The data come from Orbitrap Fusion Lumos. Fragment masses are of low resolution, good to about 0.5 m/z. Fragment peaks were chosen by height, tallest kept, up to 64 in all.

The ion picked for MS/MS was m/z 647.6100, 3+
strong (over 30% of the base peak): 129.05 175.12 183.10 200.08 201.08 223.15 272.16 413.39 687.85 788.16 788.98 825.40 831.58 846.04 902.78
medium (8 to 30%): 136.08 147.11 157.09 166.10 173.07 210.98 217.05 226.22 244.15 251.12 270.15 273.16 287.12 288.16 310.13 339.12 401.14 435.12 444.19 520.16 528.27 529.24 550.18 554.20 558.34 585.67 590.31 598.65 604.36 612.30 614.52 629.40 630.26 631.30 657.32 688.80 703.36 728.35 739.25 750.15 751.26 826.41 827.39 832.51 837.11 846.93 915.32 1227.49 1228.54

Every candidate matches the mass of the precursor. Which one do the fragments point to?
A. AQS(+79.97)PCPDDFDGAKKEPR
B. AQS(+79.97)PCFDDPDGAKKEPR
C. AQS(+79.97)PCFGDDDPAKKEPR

It is C, AQS(+79.97)PCFGDDDPAKKEPR.

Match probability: 0.99
Annotated peaks: 272.16 y2; 825.40 y7; 788.16 y14²⁺; 413.39 y7²⁺; 200.08 b2; 175.12 y1; 687.85 y12²⁺; 826.41 y7 M+1; 529.24 y4; 339.12 a3; 558.34 b11-H3PO4²⁺; 401.14 y3; 739.25 y13²⁺; 614.52 y11²⁺; 1227.49 y11; 528.27 y9²⁺; 585.67 y10²⁺; 657.32 y5; 728.35 y6; 1228.54 y11 M+1; 157.09 y1-H2O